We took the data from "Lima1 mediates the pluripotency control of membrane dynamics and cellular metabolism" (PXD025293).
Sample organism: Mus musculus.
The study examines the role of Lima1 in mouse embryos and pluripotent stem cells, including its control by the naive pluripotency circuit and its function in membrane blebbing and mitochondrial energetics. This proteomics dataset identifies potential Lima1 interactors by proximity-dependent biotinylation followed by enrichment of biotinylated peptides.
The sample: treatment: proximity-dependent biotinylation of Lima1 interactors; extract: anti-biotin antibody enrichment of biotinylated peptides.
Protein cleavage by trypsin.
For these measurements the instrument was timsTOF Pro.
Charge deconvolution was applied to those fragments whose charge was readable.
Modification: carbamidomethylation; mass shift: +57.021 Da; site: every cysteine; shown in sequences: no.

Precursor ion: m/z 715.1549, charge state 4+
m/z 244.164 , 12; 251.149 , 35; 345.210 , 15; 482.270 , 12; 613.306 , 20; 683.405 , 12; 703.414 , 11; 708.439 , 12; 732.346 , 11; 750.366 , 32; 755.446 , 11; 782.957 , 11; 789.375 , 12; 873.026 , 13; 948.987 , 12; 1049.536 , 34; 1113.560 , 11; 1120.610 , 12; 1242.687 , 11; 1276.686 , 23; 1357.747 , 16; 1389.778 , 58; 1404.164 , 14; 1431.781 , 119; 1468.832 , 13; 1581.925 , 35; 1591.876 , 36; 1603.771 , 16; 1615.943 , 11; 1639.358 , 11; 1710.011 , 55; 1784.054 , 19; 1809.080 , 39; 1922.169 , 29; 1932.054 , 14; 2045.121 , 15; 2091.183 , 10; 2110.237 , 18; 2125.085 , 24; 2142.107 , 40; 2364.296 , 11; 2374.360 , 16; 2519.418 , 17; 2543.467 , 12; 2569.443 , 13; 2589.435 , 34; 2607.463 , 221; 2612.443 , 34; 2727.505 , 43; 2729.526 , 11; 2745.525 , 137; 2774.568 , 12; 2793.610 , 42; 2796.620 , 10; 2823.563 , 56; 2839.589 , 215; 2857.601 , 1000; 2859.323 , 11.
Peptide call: LHSFQHWLVKLIIKQM[+15.9949]MLIHTPK
How sure: 0.50
Lower-ranked matches: LHSFQHWLVKLIIKQMM[+15.9949]LIHTPK (0.45)
Assigned peaks for the leading candidate: 2857.60 [prec], 2607.46 [y21], 1389.78 [b11], 1710.01 [y14], 2727.51 [y22-NH3], 1809.08 [y15], 1581.93 [y13], 251.15 [b2], 1049.54 [b8], 2589.44 [y21-H2O], 750.37 [b6], 1922.17 [y16], 1276.69 [b10], 613.31 [b5], 345.21 [y3], 1468.83 [y12], 708.44 [y6], 2543.47 [y21-CH4SO], 244.16 [y2], 482.27 [y4], 782.96 [y13-NH3++], 703.41 [y17+++], 732.35 [b6-H2O], 1615.94 [b13]